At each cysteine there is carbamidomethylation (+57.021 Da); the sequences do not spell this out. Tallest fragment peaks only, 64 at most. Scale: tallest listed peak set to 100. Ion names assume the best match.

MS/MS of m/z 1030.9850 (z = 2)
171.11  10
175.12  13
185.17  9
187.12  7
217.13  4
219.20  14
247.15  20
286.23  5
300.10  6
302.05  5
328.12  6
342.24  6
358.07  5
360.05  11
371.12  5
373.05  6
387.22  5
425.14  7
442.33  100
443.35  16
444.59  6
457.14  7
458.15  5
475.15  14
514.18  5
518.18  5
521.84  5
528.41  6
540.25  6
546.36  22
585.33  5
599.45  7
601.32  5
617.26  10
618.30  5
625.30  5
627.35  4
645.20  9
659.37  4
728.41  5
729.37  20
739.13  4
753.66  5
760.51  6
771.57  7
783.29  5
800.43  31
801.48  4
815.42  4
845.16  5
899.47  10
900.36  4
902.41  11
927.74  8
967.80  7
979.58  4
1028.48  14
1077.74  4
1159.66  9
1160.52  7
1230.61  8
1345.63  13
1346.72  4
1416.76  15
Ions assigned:
175.12,y1
442.33,y4
729.37,y7
800.43,y8
899.47,y9
1028.48,y10
1159.66,y11
1230.61,y12
1345.63,y13
1416.76,y14
247.15,b2
360.05,b3
475.15,b4
546.36,b5
645.20,b6
902.41,b9
328.12,y3-NH3
540.25,y5-NH3
783.29,y8-NH3
342.24,b3-H2O
457.14,b4-H2O
627.35,b6-H2O
219.20,a2
518.18,a5
617.26,a6
443.35,y4 isotope
801.48,y8 isotope
900.36,y9 isotope
1160.52,y11 isotope
1346.72,y13 isotope
Proposed sequence: DMLDAVADAMEVAATDPAVR (very strong, 99%)
Calculated monoisotopic mass: 2059.9554 Da
Explained intensity: 69%
Protein: Enoyl-CoA hydratase PaaB (MSMEG_5185, A0R2P3)
Residues: 46-65
Species: Mycolicibacterium smegmatis
Measured neutral mass: 2059.955 Da
Residues whose order the peaks leave open: D1-M2, A14-D16, P17-V19

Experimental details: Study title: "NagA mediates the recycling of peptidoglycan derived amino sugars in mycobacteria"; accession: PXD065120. The sample derives from Mycolicibacterium smegmatis. Experimental condition: material: whole cells; medium: Middlebrook 7H9; time: mid-exponential phase (OD600 0.8); genotype: nagA deletion mutant. Protein digestion was performed with trypsin. What were the spectra measured on? Orbitrap Fusion. MS2 resolution: low (0.5 m/z tolerance).